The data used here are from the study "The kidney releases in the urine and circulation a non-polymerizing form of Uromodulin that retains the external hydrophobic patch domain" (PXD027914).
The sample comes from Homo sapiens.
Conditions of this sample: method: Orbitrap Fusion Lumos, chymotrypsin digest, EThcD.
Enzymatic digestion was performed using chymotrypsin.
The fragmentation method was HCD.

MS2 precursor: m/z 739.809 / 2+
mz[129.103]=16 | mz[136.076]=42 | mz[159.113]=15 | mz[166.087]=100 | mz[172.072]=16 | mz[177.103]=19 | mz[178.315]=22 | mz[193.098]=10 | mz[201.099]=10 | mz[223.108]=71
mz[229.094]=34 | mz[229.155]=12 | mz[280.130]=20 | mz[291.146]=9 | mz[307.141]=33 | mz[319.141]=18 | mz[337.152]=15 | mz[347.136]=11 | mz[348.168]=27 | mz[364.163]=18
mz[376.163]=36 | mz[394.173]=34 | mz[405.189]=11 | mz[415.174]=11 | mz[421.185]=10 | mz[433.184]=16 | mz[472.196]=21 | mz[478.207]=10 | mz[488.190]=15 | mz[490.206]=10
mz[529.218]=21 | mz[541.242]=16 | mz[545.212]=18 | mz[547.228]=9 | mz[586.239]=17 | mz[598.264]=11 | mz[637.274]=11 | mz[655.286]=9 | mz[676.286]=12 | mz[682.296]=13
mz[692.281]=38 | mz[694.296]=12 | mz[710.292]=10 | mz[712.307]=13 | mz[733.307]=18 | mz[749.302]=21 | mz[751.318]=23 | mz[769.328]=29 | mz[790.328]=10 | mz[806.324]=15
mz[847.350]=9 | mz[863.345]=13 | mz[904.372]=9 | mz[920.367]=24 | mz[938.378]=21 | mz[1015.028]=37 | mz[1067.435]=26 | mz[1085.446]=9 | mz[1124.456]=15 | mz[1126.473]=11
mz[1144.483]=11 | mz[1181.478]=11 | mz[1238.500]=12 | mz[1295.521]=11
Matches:
1. GGGYGGGGFGGGGFGGGGF [99%]
Modified residues: none | Calculated mass: 1477.6011 Da | Bonds covered: 12 of 18 | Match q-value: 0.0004 | Protein: Keratin, type II cytoskeletal 1 (KRT1, P04264) | Order taken from the database: G5-F9
Fragment matches: [(136.076, "immonium Y"), (166.087, "y1"), (172.072, "b3"), (223.108, "y2"), (229.094, "int GGGG"), (280.130, "y3"), (319.141, "y4-H2O"), (337.152, "y4"), (394.173, "y5"), (488.190, "b7-H2O"), (541.242, "y6"), (545.212, "b8-H2O"), (598.264, "y7"), (655.286, "y8"), (682.296, "a9"), (692.281, "b9-H2O"), (710.292, "b9"), (712.307, "y9"), (749.302, "b10-H2O"), (769.328, "y10"), (806.324, "b11-H2O"), (863.345, "b12-H2O"), (920.367, "b13-H2O"), (938.378, "b13"), (1067.435, "b14-H2O"), (1085.446, "b14"), (1124.456, "b15-H2O"), (1144.483, "y15"), (1181.478, "b16-H2O"), (1238.500, "b17-H2O"), (1295.521, "b18-H2O")]